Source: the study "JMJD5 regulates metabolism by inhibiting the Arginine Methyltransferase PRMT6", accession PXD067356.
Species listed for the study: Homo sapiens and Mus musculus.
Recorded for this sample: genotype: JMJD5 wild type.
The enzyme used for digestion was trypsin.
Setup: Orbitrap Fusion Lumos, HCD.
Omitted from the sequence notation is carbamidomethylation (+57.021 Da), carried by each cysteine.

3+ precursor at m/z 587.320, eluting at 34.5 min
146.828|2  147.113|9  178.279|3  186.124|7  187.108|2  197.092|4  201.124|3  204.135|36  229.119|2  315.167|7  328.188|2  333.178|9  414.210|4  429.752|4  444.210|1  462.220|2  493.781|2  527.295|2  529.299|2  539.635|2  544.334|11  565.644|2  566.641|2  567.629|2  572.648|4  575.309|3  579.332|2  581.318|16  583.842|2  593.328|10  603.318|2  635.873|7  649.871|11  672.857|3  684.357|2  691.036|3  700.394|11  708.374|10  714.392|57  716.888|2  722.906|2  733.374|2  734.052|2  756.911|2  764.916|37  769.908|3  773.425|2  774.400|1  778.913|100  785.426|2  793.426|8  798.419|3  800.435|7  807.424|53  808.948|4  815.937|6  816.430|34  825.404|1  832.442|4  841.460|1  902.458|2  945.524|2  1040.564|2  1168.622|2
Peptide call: [Acetyl]-TALARFRQAQLEEGK
Probability: 0.99
Mods: acetylation on the N-terminus
Elemental formula: C76H126N24O24
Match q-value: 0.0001
Precursor neutral mass: 1758.938 Da
Order not fixed by the main ion series: A4-R5, F6-R7
Assignments:
146.828|2 [?]  147.113|9 [y1]  178.279|3 [?]  186.124|7 [y2-H2O]  187.108|2 [a2]  197.092|4 [b2-H2O]  201.124|3 [?]  204.135|36 [y2]  229.119|2 [?]  315.167|7 [y3-H2O]  328.188|2 [b3]  333.178|9 [y3]  414.210|4 [?]  429.752|4 [b7++]  444.210|1 [y4-H2O]  462.220|2 [y4]  493.781|2 [b8++]  527.295|2 [?]  529.299|2 [b9++]  539.635|2 [y14+++]  544.334|11 [?]  565.644|2 [?]  566.641|2 [?]  567.629|2 [?]  572.648|4 [?]  575.309|3 [y5]  579.332|2 [?]  581.318|16 [precursor-H2O+++]  583.842|2 [?]  593.328|10 [b10++]  603.318|2 [y10++]  635.873|7 [?]  649.871|11 [b11++]  672.857|3 [y11-NH3++]  684.357|2 [?]  691.036|3 [?]  700.394|11 [?]  708.374|10 [y12-NH3++]  714.392|57 [b12++]  716.888|2 [y12++]  722.906|2 [?]  733.374|2 [?]  734.052|2 [?]  756.911|2 [?]  764.916|37 [y13-NH3++]  769.908|3 [b13-H2O++]  773.425|2 [y13++]  774.400|1 [y7]  778.913|100 [b13++]  785.426|2 [?]  793.426|8 [?]  798.419|3 [b14-H2O++]  800.435|7 [y14-NH3++]  807.424|53 [b14++]  808.948|4 [y14++]  815.937|6 [?]  816.430|34 [?]  825.404|1 [?]  832.442|4 [?]  841.460|1 [?]  902.458|2 [y8]  945.524|2 [?]  1040.564|2 [b9-NH3]  1168.622|2 [b10-NH3]